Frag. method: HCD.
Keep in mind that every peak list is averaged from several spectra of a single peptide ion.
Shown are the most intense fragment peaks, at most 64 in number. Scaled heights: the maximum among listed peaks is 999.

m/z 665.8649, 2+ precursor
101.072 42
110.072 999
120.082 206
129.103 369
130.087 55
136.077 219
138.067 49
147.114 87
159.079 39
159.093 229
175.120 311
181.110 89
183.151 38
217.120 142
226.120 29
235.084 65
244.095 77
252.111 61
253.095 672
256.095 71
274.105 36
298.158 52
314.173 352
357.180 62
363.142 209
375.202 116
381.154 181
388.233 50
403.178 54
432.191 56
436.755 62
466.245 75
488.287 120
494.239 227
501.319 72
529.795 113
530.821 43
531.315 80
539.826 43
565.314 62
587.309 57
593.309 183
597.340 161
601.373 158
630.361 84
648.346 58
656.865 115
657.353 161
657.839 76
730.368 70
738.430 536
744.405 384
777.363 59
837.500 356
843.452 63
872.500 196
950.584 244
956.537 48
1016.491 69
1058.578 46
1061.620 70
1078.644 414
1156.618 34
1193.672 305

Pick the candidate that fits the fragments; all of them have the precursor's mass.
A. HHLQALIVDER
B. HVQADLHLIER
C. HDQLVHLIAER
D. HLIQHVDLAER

C; HDQLVHLIAER.

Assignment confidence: high
Ion assignments: y_1 (175.120) | y_3 (375.202) | y_4 (488.287) | y_5 (601.373) | y_6 (738.430) | y_7 (837.500) | y_8 (950.584) | y_9 (1078.644) | y_9++ (539.826) | y_10 (1193.672) | y_10++ (597.340) | b_2 (253.095) | b_3 (381.154) | b_4 (494.239) | b_5 (593.309) | b_6 (730.368) | b_7 (843.452) | b_8 (956.537) | b_10 (1156.618) | y_9-NH3 (1061.620) | y_9-H2O++ (530.821) | y_9-NH3++ (531.315) | b_2-H2O (235.084) | b_3-H2O (363.142) | a_4 (466.245) | a_5 (565.314) | precursor-H2O++ (656.865) | precursor-NH3++ (657.353) | int. DQ (244.095) | int. IAE (314.173) | int. DQL (357.180) | Q immonium (101.072) | H immonium (110.072)